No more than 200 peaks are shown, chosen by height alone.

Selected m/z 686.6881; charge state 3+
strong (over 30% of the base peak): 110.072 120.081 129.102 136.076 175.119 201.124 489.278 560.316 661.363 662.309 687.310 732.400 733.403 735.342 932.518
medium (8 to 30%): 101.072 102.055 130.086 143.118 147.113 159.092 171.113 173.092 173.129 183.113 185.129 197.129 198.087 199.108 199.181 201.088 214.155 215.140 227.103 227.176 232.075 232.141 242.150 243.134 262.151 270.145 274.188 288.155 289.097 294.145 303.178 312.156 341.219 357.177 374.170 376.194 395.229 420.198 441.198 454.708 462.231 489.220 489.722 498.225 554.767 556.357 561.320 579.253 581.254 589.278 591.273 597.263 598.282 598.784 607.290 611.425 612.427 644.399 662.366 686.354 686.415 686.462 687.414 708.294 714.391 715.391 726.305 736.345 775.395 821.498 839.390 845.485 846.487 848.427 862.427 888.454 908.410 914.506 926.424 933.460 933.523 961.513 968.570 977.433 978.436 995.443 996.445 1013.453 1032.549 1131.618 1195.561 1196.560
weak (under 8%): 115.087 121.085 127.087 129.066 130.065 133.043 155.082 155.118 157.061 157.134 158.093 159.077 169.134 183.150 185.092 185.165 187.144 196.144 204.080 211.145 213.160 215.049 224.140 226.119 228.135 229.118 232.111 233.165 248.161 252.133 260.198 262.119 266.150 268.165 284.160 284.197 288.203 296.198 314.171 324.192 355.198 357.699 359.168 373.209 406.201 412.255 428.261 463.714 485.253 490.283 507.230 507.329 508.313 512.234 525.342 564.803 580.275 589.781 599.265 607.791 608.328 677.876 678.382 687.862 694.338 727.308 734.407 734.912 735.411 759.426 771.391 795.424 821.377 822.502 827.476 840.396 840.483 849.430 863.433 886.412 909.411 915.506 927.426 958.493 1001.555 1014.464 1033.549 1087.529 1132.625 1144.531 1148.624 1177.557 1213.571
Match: ESHGSVELSSLSLATAINSR [0.99]
PTMs: none
Backbone bonds with an ion: 14 of 19
Order taken from the database: E1-V6
Fragment assignments:
732.400 → y7
661.363 → y6
489.278 → y4
560.316 → y5
932.518 → y9
175.119 → y1
110.072 → immonium H
201.124 → int LS
733.403 → y7 M+1
173.129 → int LS-CO
726.305 → b7
845.485 → y8
662.366 → y6 M+1
270.145 → int LSS-H2O
839.390 → b8
598.282 → b12-H2O++
243.134 → int EL
102.055 → a1
995.443 → b10-H2O
376.194 → y3
714.391 → y7-H2O
1195.561 → b12-H2O
215.140 → int EL-CO
926.424 → b9
908.410 → b9-H2O
420.198 → b8++
262.151 → y2
914.506 → y9-H2O
598.784 → b12-H2O++ M+1
173.092 → int AT
597.263 → b6
933.460 → b19-H2O++
498.225 → b10-H2O++
1013.453 → b10
1196.560 → b12-H2O M+1
561.320 → y5 M+1
183.113 → int LS-H2O
996.445 → b10-H2O M+1
185.129 → int LA
607.290 → b12++
708.294 → b7-H2O
579.253 → b6-H2O
933.523 → y9 M+1
846.487 → y8 M+1
554.767 → b11-H2O++
454.708 → b9-H2O++
715.391 → y7-H2O M+1
288.155 → int LSS
915.506 → y9-H2O M+1
490.283 → y4 M+1
158.093 → y1-NH3
727.308 → b7 M+1
157.134 → int LA-CO
359.168 → y3-NH3
228.135 → int IN
927.426 → b9 M+1
827.476 → y8-H2O
840.396 → b8 M+1
909.411 → b9-H2O M+1
607.791 → b12++ M+1
357.699 → y7-H2O++
1213.571 → b12
734.407 → y7 M+2
229.118 → int VE
821.377 → b8-H2O
1014.464 → b10 M+1
155.082 → int AT-H2O
463.714 → b9++
735.411 → y7 M+3
373.209 → int SLAT
507.230 → b10++

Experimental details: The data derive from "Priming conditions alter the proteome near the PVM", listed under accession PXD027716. The material is from Mus musculus. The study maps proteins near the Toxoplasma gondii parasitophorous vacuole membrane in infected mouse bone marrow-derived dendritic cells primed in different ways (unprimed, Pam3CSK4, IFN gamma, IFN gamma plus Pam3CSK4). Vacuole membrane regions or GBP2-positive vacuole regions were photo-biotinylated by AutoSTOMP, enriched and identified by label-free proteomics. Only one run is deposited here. Recorded for this sample: strain: T. gondii ME49 expressing GFP and luciferase; material: bone marrow-derived dendritic cells; treatment: Toxoplasma gondii infection; time: 2 h post-infection. Enzyme used for proteolysis: trypsin. Instrument: Q Exactive HF (fragmentation by HCD).